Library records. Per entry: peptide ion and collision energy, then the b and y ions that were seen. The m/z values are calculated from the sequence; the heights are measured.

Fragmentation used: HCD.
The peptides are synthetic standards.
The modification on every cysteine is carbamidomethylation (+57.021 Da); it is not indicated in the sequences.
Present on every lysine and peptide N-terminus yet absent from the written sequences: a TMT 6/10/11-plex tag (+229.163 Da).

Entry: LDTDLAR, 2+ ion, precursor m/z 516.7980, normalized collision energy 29
mass_to_charge = 858.48, intensity = 280, label = b(6)
mass_to_charge = 787.44, intensity = 240, label = b(5)
mass_to_charge = 690.34, intensity = 90, label = y(6)
mass_to_charge = 674.36, intensity = 999, label = b(4)
mass_to_charge = 575.31, intensity = 310, label = y(5)
mass_to_charge = 559.33, intensity = 20, label = b(3)
mass_to_charge = 458.28, intensity = 300, label = b(2)
mass_to_charge = 359.24, intensity = 839, label = y(3)
mass_to_charge = 343.25, intensity = 50, label = b(1)
mass_to_charge = 246.16, intensity = 20, label = y(2)
mass_to_charge = 175.12, intensity = 330, label = y(1)

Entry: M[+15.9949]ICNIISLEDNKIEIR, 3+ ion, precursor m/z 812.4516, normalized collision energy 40
mass_to_charge = 1671.98, intensity = 20, label = y(12)
mass_to_charge = 1558.90, intensity = 180, label = y(11)
mass_to_charge = 1445.82, intensity = 360, label = y(10)
mass_to_charge = 1358.78, intensity = 110, label = y(9)
mass_to_charge = 1245.70, intensity = 160, label = y(8)
mass_to_charge = 1116.66, intensity = 160, label = y(7)
mass_to_charge = 1030.07, intensity = 50, label = y(15)^2
mass_to_charge = 1001.63, intensity = 350, label = y(6)
mass_to_charge = 990.53, intensity = 30, label = b(6)
mass_to_charge = 973.53, intensity = 80, label = y(14)^2
mass_to_charge = 893.52, intensity = 60, label = y(13)^2
mass_to_charge = 887.59, intensity = 50, label = y(5)
mass_to_charge = 877.45, intensity = 120, label = b(5)
mass_to_charge = 836.50, intensity = 50, label = y(12)^2
mass_to_charge = 779.95, intensity = 90, label = y(11)^2
mass_to_charge = 764.36, intensity = 290, label = b(4)
mass_to_charge = 723.41, intensity = 130, label = y(10)^2
mass_to_charge = 679.90, intensity = 50, label = y(9)^2
mass_to_charge = 650.32, intensity = 80, label = b(3)
mass_to_charge = 623.35, intensity = 50, label = y(8)^2
mass_to_charge = 558.83, intensity = 150, label = y(7)^2
mass_to_charge = 530.33, intensity = 90, label = y(4)
mass_to_charge = 501.32, intensity = 619, label = y(6)^2
mass_to_charge = 490.29, intensity = 180, label = b(2)
mass_to_charge = 444.30, intensity = 60, label = y(5)^2
mass_to_charge = 417.25, intensity = 110, label = y(3)
mass_to_charge = 377.21, intensity = 200, label = b(1)
mass_to_charge = 288.20, intensity = 999, label = y(2)
mass_to_charge = 175.12, intensity = 719, label = y(1)

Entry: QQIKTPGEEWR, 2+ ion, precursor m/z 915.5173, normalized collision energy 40
mass_to_charge = 1655.92, intensity = 120, label = b(10)
mass_to_charge = 1472.81, intensity = 80, label = y(10)
mass_to_charge = 1469.84, intensity = 50, label = b(9)
mass_to_charge = 1344.75, intensity = 100, label = y(9)
mass_to_charge = 1340.79, intensity = 30, label = b(8)
mass_to_charge = 1231.66, intensity = 160, label = y(8)
mass_to_charge = 1057.68, intensity = 110, label = b(5)
mass_to_charge = 956.63, intensity = 300, label = b(4)
mass_to_charge = 874.41, intensity = 140, label = y(7)
mass_to_charge = 773.36, intensity = 509, label = y(6)
mass_to_charge = 736.91, intensity = 60, label = y(10)^2
mass_to_charge = 735.42, intensity = 80, label = b(9)^2
mass_to_charge = 676.30, intensity = 40, label = y(5)
mass_to_charge = 672.88, intensity = 30, label = y(9)^2
mass_to_charge = 670.90, intensity = 110, label = b(8)^2
mass_to_charge = 619.28, intensity = 20, label = y(4)
mass_to_charge = 606.38, intensity = 30, label = b(7)^2
mass_to_charge = 599.37, intensity = 360, label = b(3)
mass_to_charge = 529.34, intensity = 80, label = b(5)^2
mass_to_charge = 490.24, intensity = 250, label = y(3)
mass_to_charge = 486.29, intensity = 779, label = b(2)
mass_to_charge = 361.20, intensity = 999, label = y(2)
mass_to_charge = 358.23, intensity = 649, label = b(1)
mass_to_charge = 175.12, intensity = 609, label = y(1)

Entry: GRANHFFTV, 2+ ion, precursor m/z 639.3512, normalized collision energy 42
mass_to_charge = 912.50, intensity = 33, label = b(6)
mass_to_charge = 765.43, intensity = 311, label = b(5)
mass_to_charge = 628.37, intensity = 300, label = b(4)
mass_to_charge = 580.81, intensity = 44, label = b(8)^2
mass_to_charge = 530.29, intensity = 278, label = b(7)^2
mass_to_charge = 514.33, intensity = 89, label = b(3)
mass_to_charge = 456.75, intensity = 899, label = b(6)^2
mass_to_charge = 383.22, intensity = 999, label = b(5)^2
mass_to_charge = 314.69, intensity = 300, label = b(4)^2
mass_to_charge = 287.19, intensity = 22, label = b(1)
mass_to_charge = 219.13, intensity = 211, label = y(2)
mass_to_charge = 118.09, intensity = 44, label = y(1)
mass_to_charge = 110.07, intensity = 899, label = immonium H

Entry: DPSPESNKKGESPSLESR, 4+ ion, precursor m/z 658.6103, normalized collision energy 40
mass_to_charge = 1318.72, intensity = 20, label = y(10)
mass_to_charge = 1095.59, intensity = 40, label = y(16)^2
mass_to_charge = 1052.08, intensity = 80, label = y(15)^2
mass_to_charge = 972.54, intensity = 30, label = b(12)^2
mass_to_charge = 961.46, intensity = 170, label = y(9)
mass_to_charge = 956.45, intensity = 40, label = b(7)
mass_to_charge = 939.03, intensity = 40, label = y(13)^2
mass_to_charge = 904.44, intensity = 40, label = y(8)
mass_to_charge = 895.51, intensity = 30, label = y(12)^2
mass_to_charge = 842.41, intensity = 30, label = b(6)
mass_to_charge = 838.49, intensity = 10, label = y(11)^2
mass_to_charge = 819.77, intensity = 110, label = b(17)^3
mass_to_charge = 790.76, intensity = 120, label = b(16)^3
mass_to_charge = 775.39, intensity = 210, label = y(7)
mass_to_charge = 763.08, intensity = 290, label = y(17)^3
mass_to_charge = 755.38, intensity = 90, label = b(5)
mass_to_charge = 747.75, intensity = 70, label = b(15)^3
mass_to_charge = 730.73, intensity = 30, label = y(16)^3
mass_to_charge = 710.05, intensity = 130, label = b(14)^3
mass_to_charge = 701.72, intensity = 150, label = y(15)^3
mass_to_charge = 688.36, intensity = 190, label = y(6)
mass_to_charge = 681.04, intensity = 20, label = b(13)^3
mass_to_charge = 659.86, intensity = 100, label = y(10)^2
mass_to_charge = 657.36, intensity = 50, label = b(8)^2
mass_to_charge = 648.69, intensity = 70, label = b(12)^3
mass_to_charge = 626.35, intensity = 80, label = y(13)^3
mass_to_charge = 619.68, intensity = 110, label = b(11)^3
mass_to_charge = 597.34, intensity = 20, label = y(12)^3
mass_to_charge = 591.31, intensity = 40, label = y(5)
mass_to_charge = 576.67, intensity = 20, label = b(10)^3
mass_to_charge = 559.33, intensity = 10, label = y(11)^3
mass_to_charge = 557.66, intensity = 20, label = b(9)^3
mass_to_charge = 529.28, intensity = 180, label = b(3)
mass_to_charge = 504.28, intensity = 30, label = y(4)
mass_to_charge = 442.25, intensity = 40, label = b(2)
mass_to_charge = 391.19, intensity = 30, label = y(3)
mass_to_charge = 345.20, intensity = 999, label = b(1)
mass_to_charge = 262.15, intensity = 799, label = y(2)
mass_to_charge = 175.12, intensity = 300, label = y(1)

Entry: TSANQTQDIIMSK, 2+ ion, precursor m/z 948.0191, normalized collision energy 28
mass_to_charge = 1564.82, intensity = 130, label = y(12)
mass_to_charge = 1432.73, intensity = 160, label = b(11)
mass_to_charge = 1301.69, intensity = 200, label = b(10)
mass_to_charge = 1188.61, intensity = 240, label = b(9)
mass_to_charge = 1164.65, intensity = 290, label = y(8)
mass_to_charge = 1075.52, intensity = 879, label = b(8)
mass_to_charge = 1063.60, intensity = 210, label = y(7)
mass_to_charge = 960.49, intensity = 250, label = b(7)
mass_to_charge = 935.54, intensity = 330, label = y(6)
mass_to_charge = 832.44, intensity = 240, label = b(6)
mass_to_charge = 820.52, intensity = 939, label = y(5)
mass_to_charge = 731.39, intensity = 539, label = b(5)
mass_to_charge = 707.43, intensity = 759, label = y(4)
mass_to_charge = 603.33, intensity = 310, label = b(4)
mass_to_charge = 594.35, intensity = 999, label = y(3)
mass_to_charge = 489.29, intensity = 440, label = b(3)
mass_to_charge = 463.31, intensity = 819, label = y(2)
mass_to_charge = 418.25, intensity = 330, label = b(2)
mass_to_charge = 376.28, intensity = 739, label = y(1)
mass_to_charge = 331.22, intensity = 440, label = b(1)

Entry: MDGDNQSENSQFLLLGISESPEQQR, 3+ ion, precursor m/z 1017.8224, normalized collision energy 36
mass_to_charge = 1435.60, intensity = 110, label = b(11)
mass_to_charge = 1356.71, intensity = 190, label = y(12)
mass_to_charge = 1307.54, intensity = 100, label = b(10)
mass_to_charge = 1243.63, intensity = 360, label = y(11)
mass_to_charge = 1220.51, intensity = 210, label = b(9)
mass_to_charge = 1130.54, intensity = 999, label = y(10)
mass_to_charge = 1106.46, intensity = 450, label = b(8)
mass_to_charge = 1073.52, intensity = 240, label = y(9)
mass_to_charge = 977.42, intensity = 270, label = b(7)
mass_to_charge = 960.44, intensity = 619, label = y(8)
mass_to_charge = 890.39, intensity = 470, label = b(6)
mass_to_charge = 873.41, intensity = 270, label = y(7)
mass_to_charge = 762.33, intensity = 100, label = b(5)
mass_to_charge = 744.36, intensity = 410, label = y(6)
mass_to_charge = 657.33, intensity = 300, label = y(5)
mass_to_charge = 648.29, intensity = 150, label = b(4)
mass_to_charge = 476.24, intensity = 80, label = b(2)
mass_to_charge = 431.24, intensity = 120, label = y(3)
mass_to_charge = 175.12, intensity = 160, label = y(1)

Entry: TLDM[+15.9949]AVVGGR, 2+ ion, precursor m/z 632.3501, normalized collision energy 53
mass_to_charge = 706.36, intensity = 30, label = b(4)
mass_to_charge = 559.33, intensity = 999, label = b(3)
mass_to_charge = 558.34, intensity = 200, label = y(6)
mass_to_charge = 487.30, intensity = 50, label = y(5)
mass_to_charge = 444.30, intensity = 180, label = b(2)
mass_to_charge = 388.23, intensity = 140, label = y(4)
mass_to_charge = 331.22, intensity = 669, label = b(1)
mass_to_charge = 289.16, intensity = 200, label = y(3)
mass_to_charge = 232.14, intensity = 120, label = y(2)
mass_to_charge = 175.12, intensity = 699, label = y(1)

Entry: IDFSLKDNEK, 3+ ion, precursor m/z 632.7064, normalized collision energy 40
mass_to_charge = 1553.86, intensity = 10, label = y(9)
mass_to_charge = 1291.76, intensity = 20, label = y(7)
mass_to_charge = 1277.75, intensity = 20, label = b(7)
mass_to_charge = 1204.73, intensity = 10, label = y(6)
mass_to_charge = 1091.65, intensity = 40, label = y(5)
mass_to_charge = 805.47, intensity = 100, label = b(5)
mass_to_charge = 777.43, intensity = 250, label = y(9)^2
mass_to_charge = 760.92, intensity = 80, label = b(9)^2
mass_to_charge = 734.39, intensity = 260, label = y(4)
mass_to_charge = 719.92, intensity = 340, label = y(8)^2
mass_to_charge = 696.40, intensity = 60, label = b(8)^2
mass_to_charge = 692.38, intensity = 230, label = b(4)
mass_to_charge = 646.38, intensity = 120, label = y(7)^2
mass_to_charge = 639.38, intensity = 330, label = b(7)^2
mass_to_charge = 619.36, intensity = 589, label = y(3)
mass_to_charge = 605.35, intensity = 170, label = b(3)
mass_to_charge = 602.87, intensity = 80, label = y(6)^2
mass_to_charge = 581.87, intensity = 70, label = b(6)^2
mass_to_charge = 546.33, intensity = 100, label = y(5)^2
mass_to_charge = 505.32, intensity = 150, label = y(2)
mass_to_charge = 458.28, intensity = 999, label = b(2)
mass_to_charge = 376.28, intensity = 470, label = y(1)
mass_to_charge = 343.25, intensity = 350, label = b(1)